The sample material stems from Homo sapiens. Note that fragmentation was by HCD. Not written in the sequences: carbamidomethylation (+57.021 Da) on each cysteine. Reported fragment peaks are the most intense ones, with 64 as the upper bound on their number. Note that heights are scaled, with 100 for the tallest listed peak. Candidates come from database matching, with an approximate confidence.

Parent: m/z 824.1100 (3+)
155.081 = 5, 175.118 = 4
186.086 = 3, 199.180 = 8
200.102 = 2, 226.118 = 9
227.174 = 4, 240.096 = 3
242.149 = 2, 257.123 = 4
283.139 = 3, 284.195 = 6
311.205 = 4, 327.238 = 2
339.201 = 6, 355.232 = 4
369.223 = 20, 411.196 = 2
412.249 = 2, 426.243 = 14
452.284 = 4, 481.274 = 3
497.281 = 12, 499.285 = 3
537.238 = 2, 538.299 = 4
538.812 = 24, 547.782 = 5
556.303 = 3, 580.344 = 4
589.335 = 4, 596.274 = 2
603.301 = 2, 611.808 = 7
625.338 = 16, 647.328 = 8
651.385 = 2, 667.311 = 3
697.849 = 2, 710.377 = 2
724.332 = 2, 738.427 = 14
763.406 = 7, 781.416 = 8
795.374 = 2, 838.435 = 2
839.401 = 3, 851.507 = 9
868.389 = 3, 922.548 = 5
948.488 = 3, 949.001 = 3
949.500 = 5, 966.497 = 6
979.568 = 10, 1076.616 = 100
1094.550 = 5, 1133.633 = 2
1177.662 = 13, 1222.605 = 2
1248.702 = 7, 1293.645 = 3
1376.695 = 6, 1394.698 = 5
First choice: LLGAGSGPGAGQQQATPGALLQAGPPR
Certainty: firm
PTMs: none; Precursor error: -0.3 ppm; Intensity explained: 88%
Fragment assignments:
mz,ion
175.12,y1
369.22,y3
426.24,y4
497.28,y5
625.34,y6
738.43,y7
851.51,y8
922.55,y9
979.57,y10
1076.62,y11
538.81,y11(2+)
1177.66,y12
589.34,y12(2+)
1248.70,y13
227.17,b2
284.20,b3
355.23,b4
412.25,b5
499.29,b6
556.30,b7
710.38,b9
781.42,b10
838.44,b11
966.50,b12
1094.55,b13
1222.61,b14
1293.65,b15
1394.70,b16
949.00,y20-H2O(2+)
949.50,y20-NH3(2+)
481.27,b6-H2O
538.30,b7-H2O
763.41,b10-H2O
948.49,b12-H2O
1376.70,b16-H2O
199.18,a2
327.24,a4
155.08,int. GP
186.09,int. GQ
200.10,int. QA
226.12,int. PGA
242.15,int. LQ
257.12,int. QQ
283.14,int. GPGA
339.20,int. PGAL
411.20,int. PGAGQ
452.28,int. PGALL
580.34,int. PGALLQ